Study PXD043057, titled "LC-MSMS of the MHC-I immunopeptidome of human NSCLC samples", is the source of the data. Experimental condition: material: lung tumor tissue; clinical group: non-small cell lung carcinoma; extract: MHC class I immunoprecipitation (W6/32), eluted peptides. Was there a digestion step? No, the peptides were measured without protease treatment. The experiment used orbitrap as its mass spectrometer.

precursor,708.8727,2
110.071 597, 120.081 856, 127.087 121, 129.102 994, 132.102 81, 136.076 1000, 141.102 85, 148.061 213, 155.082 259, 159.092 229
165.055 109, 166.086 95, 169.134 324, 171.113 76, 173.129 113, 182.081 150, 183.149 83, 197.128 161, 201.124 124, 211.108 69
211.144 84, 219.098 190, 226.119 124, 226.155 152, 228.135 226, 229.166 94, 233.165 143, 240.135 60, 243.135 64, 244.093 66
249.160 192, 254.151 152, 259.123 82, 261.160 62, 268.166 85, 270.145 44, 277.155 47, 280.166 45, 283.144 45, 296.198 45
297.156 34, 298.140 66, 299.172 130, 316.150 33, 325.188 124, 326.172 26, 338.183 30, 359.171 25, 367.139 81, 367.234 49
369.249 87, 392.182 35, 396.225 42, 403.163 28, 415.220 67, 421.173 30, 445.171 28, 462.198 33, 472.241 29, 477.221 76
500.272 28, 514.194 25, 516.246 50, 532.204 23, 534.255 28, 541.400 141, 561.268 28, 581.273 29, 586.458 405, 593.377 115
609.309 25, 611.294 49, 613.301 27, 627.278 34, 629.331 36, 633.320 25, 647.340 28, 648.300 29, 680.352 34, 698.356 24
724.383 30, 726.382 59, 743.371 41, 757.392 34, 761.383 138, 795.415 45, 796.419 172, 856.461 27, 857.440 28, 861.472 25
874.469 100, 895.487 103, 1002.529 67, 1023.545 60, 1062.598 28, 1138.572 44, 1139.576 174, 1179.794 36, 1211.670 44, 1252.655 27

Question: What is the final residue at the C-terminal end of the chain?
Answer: Glutamate, symbol E.

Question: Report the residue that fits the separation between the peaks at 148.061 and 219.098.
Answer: The interval measures 71.037 and matches alanine (A), residue mass 71.037.

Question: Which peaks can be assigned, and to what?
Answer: y1 +E 148.061, y2 +A 219.098, y4 +PV 415.220, y5 +G 472.241, b2 +VQ 228.135, b3 +A 299.172, b5 +FD 561.268, b6 +S 648.300, b7 +L 761.383, b8 +L 874.469, b10 +AG 1002.529, b2-NH3 211.108, b7-H2O 743.371, b8-NH3 857.440, b13-NH3 1252.655, internal AGP 226.119, internal GPV 254.151, internal PVA 268.166, internal DSL-H2O 298.140, internal DSL 316.150, internal AGPV 325.188, internal AFDS 421.173, internal QAFD 462.198, F immonium 120.081

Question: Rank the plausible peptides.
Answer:
1. VQAFDSLLAGPVAE (confidence 99%)
Probably co-isolated: YLDQVALSWRY, 2+, precursor 707.36. Ions: y1 182.081, b2 277.155, y2 338.183, b3 392.182, y4 611.294, y5 724.383, y6 795.415